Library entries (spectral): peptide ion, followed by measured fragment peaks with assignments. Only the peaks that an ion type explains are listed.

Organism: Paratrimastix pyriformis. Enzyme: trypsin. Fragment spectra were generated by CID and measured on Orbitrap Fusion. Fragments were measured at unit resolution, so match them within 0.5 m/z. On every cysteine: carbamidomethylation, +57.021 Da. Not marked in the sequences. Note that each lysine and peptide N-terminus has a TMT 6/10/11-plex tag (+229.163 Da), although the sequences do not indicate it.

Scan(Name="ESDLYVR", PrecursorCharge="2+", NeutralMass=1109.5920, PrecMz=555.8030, m_z=np.array([175.1, 257.2, 331.3, 359.3, 418.2, 420.2, 437.2, 446.2, 546.9, 550.3, 551.4, 561.3, 562.4, 674.3, 752.3, 809.5, 837.6, 908.5, 936.5]), height=np.array([9, 5, 6, 12, 3, 4, 2, 10, 15, 100, 6, 30, 2, 19, 12, 2, 44, 3, 26]), label=["y1", "y2-NH3", "a1", "b1", "a2", "y3-NH3", "y3", "b2", "precursor-H2O^2+", "y4", "y4 isotope", "b3", "b3 isotope", "b4", "y6", "a5", "b5", "a6", "b6"])
Est. probability: 0.99

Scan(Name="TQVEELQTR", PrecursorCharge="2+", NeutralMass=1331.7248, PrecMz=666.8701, m_z=np.array([303.3, 331.4, 404.2, 459.2, 517.3, 530.4, 558.4, 646.3, 658.1, 687.3, 775.4, 816.5, 874.5, 875.5, 929.6, 985.6, 1002.6, 1057.6, 1140.6, 1158.7]), height=np.array([4, 6, 5, 23, 43, 8, 18, 45, 100, 30, 16, 44, 10, 5, 18, 5, 14, 15, 7, 11]), label=["a1", "b1", "y3", "b2", "y4", "a3", "b3", "y5", "precursor-H2O^2+", "b4", "y6", "b5", "y7", "y7 isotope", "b6", "y8-NH3", "y8", "b7", "b8-H2O", "b8"])
Est. probability: 0.99

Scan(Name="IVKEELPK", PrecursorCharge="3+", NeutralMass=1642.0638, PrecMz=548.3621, m_z=np.array([343.3, 376.4, 377.3, 400.3, 464.8, 473.3, 474.3, 529.3, 586.1, 601.3, 625.9, 650.9, 715.4, 1057.7, 1170.9]), height=np.array([10, 26, 5, 12, 33, 74, 8, 100, 84, 13, 33, 34, 11, 4, 7]), label=["b1", "y1", "y1 isotope", "b3^2+", "b4^2+", "y2", "y2 isotope", "b5^2+", "b6^2+", "y6^2+", "b7-NH3^2+ or b7-H2O^2+", "y7^2+", "y4", "b5", "b6"])
Est. probability: 0.99